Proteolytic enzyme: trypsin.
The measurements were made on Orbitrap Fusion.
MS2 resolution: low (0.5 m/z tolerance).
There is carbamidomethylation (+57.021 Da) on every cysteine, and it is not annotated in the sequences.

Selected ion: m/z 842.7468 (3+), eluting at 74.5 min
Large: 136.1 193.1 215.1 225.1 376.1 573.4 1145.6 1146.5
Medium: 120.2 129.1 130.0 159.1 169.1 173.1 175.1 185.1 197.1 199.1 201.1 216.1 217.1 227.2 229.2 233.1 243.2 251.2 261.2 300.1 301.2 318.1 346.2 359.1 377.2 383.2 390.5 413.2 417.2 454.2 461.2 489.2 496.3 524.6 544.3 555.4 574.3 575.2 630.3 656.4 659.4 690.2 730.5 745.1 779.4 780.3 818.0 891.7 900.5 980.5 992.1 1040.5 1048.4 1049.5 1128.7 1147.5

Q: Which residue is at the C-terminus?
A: It is arginine (R).

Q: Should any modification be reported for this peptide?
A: Negative.

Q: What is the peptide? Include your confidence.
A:
#1 ELGYSETIFIDLPGPDSHTAHAR | 0.99

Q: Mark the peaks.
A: 120.2 [F immonium], 136.1 [Y immonium], 175.1 [y1], 215.1 [a2], 225.1 [b2-H2O], 229.2 [y2-NH3], 243.2 [b2], 300.1 [b3], 383.2 [y3], 454.2 [y4], 496.3 [y9(2+) or y14(3+)], 555.4 [y5], 573.4 [y11(2+)], 630.3 [y12(2+)], 779.4 [y7], 1040.5 [b9], 1048.4 [y10], 1145.6 [y11]

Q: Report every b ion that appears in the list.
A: b2, b3 and b9.

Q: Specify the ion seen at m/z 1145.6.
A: Peak at m/z 1145.6, assigned y11: the last 11 residues (PGPDSHTAHAR), charge 1+.